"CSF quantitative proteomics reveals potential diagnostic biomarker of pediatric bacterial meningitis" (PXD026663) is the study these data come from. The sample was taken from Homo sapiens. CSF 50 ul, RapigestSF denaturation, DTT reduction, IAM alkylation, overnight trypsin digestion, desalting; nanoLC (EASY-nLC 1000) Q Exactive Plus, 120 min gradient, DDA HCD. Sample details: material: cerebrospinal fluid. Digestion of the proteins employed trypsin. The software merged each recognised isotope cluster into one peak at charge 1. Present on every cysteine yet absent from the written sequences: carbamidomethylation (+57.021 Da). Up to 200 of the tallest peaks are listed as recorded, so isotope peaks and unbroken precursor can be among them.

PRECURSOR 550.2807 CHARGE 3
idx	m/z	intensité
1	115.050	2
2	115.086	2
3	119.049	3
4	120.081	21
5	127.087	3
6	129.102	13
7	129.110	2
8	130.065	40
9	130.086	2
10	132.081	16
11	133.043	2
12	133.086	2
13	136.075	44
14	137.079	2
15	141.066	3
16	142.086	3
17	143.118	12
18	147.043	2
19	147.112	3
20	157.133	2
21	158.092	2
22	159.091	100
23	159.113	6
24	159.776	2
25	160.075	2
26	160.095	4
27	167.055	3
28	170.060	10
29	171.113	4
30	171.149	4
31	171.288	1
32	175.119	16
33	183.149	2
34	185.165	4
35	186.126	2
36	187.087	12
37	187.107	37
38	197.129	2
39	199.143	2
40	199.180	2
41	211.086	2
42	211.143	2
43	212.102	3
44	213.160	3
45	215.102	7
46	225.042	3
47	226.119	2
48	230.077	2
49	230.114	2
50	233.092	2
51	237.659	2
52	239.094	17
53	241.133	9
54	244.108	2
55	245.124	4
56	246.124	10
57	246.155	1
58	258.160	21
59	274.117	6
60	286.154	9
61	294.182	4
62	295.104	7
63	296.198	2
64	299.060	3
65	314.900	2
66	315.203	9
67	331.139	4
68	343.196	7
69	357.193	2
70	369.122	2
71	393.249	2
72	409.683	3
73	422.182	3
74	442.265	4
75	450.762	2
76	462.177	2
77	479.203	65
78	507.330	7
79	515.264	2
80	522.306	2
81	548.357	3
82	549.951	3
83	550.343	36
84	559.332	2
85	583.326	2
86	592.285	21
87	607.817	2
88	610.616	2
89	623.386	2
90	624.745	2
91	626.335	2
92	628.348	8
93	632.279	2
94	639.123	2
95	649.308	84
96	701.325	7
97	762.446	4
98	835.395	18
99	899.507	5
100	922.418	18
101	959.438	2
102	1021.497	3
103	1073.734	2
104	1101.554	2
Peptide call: WVATGIVSWGIGCSR, probability 0.99
PTMs: only the fixed ones
Elemental formula: C74H113N21O20S
Theoretical neutral mass: 1647.8191 Da
Cleavages seen: 11 of 14
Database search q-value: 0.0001
Source protein: Complement C1r subcomponent (C1R, P00736)
Residues whose order the peaks leave open: W1-V2, T4-G5, C13-S14
Fragment ions:
159.091 → Imm-W
649.308 → y6
479.203 → y4
187.107 → int(VS)
592.285 → y5
258.160 → a2
835.395 → y7
922.418 → y8
175.119 → y1
143.118 → int(VA-CO)
246.124 → int(SW-CO)
286.154 → b2
628.348 → b6
343.196 → int(ATGI)
274.117 → int(SW)
159.113 → int(VS-CO)
185.165 → int(IV-CO)
171.113 → int(VA)
245.124 → y2-NH3
331.139 → int(SWG)
1021.497 → y9
422.182 → y3
409.683 → y7-NH3++
213.160 → int(IV)
212.102 → int(ATG-H2O)
244.108 → int(WG)
462.177 → y4-NH3
133.043 → Imm-C(cam)
158.092 → y1-NH3
515.264 → b5
357.193 → b3
230.114 → int(ATG)
632.279 → y6-NH3